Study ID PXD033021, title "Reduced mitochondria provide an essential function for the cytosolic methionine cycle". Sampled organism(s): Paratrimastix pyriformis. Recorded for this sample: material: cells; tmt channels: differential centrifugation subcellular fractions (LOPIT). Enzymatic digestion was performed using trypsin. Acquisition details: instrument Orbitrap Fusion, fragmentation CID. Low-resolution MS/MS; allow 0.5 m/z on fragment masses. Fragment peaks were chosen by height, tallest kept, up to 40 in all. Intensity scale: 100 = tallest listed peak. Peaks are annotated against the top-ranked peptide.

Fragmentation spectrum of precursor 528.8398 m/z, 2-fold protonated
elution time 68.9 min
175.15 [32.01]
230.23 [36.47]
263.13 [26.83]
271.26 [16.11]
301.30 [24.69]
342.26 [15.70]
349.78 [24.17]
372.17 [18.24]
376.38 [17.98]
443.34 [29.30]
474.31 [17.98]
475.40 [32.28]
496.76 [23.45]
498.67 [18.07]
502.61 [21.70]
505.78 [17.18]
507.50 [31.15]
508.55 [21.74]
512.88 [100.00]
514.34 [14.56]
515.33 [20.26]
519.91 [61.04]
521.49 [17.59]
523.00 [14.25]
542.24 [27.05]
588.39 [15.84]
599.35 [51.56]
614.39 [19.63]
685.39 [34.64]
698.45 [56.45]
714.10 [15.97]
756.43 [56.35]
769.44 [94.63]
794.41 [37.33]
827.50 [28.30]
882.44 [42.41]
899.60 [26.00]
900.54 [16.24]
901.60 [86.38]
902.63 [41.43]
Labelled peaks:
| m/z | ion |
|---|---|
| 175.15 | y1 |
| 301.30 | b1 |
| 342.26 | y3-NH3 |
| 372.17 | b2 |
| 443.34 | b3 |
| 514.34 | a4 |
| 515.33 | y5 |
| 519.91 | precursor-H2O^2 |
| 542.24 | b4 |
| 599.35 | b5 |
| 614.39 | y6 |
| 685.39 | y7 |
| 698.45 | b6 |
| 756.43 | y8 |
| 769.44 | b7 |
| 882.44 | b8 |
Possible identities:
* [+229.1629]-AAAVGVAIR [99%]
Modifications: a TMT 6/10/11-plex tag on the N-terminus | Chemical formula: C44[13C]4H86N13[15N]O12 | Mass error: -0.4 ppm | Intensity explained: 46% | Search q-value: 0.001 | Species: Paratrimastix pyriformis | Observed mass: 1055.665 Da